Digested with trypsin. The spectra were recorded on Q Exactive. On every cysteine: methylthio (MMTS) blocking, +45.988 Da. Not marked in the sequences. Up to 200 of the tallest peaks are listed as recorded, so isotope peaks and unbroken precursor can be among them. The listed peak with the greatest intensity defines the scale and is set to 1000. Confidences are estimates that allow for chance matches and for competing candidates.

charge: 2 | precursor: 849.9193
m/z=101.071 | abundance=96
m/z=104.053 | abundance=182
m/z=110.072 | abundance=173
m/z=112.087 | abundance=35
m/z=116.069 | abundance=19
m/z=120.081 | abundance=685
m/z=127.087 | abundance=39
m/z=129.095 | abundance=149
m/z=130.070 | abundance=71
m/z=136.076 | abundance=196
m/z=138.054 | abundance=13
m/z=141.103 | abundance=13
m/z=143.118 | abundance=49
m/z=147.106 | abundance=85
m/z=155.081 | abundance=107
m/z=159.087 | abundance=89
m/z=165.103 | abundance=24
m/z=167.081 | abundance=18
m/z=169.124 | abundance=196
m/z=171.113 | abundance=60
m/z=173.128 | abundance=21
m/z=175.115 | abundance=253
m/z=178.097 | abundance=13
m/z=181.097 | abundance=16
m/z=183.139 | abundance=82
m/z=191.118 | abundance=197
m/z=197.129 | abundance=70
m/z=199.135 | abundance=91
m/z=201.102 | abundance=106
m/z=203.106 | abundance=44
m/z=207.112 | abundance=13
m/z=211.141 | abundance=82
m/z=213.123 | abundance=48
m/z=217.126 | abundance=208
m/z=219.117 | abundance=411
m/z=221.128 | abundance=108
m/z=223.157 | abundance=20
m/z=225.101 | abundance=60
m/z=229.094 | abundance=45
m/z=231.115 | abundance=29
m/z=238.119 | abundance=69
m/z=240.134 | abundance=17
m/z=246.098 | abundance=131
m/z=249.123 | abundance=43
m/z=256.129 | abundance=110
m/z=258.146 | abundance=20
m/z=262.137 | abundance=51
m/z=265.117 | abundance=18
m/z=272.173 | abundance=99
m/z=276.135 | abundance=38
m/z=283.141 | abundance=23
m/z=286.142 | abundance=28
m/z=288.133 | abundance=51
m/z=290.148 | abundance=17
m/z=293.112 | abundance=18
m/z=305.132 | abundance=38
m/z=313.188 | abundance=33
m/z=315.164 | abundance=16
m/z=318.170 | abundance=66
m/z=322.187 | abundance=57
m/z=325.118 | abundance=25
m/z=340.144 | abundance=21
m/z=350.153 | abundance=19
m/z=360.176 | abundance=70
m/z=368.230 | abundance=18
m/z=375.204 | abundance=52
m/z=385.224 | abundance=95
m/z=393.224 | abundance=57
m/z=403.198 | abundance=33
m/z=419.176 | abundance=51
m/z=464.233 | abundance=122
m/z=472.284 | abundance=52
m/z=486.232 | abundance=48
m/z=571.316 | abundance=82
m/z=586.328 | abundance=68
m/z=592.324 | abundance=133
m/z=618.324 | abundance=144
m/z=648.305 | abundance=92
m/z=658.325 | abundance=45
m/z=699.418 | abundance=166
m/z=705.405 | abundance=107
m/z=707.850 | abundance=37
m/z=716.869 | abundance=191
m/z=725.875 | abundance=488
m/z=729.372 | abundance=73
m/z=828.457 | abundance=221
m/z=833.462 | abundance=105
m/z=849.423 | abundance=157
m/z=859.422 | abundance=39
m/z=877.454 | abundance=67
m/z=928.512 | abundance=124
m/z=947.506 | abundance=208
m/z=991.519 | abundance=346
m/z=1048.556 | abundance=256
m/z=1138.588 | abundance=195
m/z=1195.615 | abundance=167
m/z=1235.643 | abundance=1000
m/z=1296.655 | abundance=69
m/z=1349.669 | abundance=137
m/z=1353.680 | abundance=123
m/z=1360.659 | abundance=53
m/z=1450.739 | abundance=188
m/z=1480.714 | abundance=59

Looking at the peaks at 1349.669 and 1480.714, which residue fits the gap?
The gap amounts to 131.045; the matching residue is methionine (M) at residue mass 131.040.

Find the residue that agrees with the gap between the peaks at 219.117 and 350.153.
Gap 131.036: methionine (M), residue mass 131.040.

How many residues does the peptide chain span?
Residue count: 14.

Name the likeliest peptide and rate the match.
{"FAMNPFYELNSPIR": "99%"}

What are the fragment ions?
m/z 175.115: y1 +R
m/z 472.284: y4 +SPI
m/z 586.328: y5 +N
m/z 699.418: y6 +L
m/z 828.457: y7 +E
m/z 991.519: y8 +Y
m/z 1138.588: y9 +F
m/z 1235.643: y10 +P
m/z 618.324: y10^2+
m/z 1349.669: y11 +N
m/z 1480.714: y12 +M
m/z 219.117: b2 +FA
m/z 350.153: b3 +M
m/z 368.230: y3-NH3
m/z 201.102: b2-H2O
m/z 191.118: a2
m/z 315.164: int LNS
m/z 104.053: imm(M)
m/z 112.087: imm(R-NH3)
m/z 120.081: imm(F)
m/z 136.076: imm(Y)
Probable co-eluting peptide: FTPGTFTNQIQAAFR [z=2] - b2 249.123, y2 322.187, y3 393.224, b4 403.198, y5 592.324, y6 705.405, y7 833.462, y8 947.506, y9 1048.556, y10 1195.615, y13 1450.739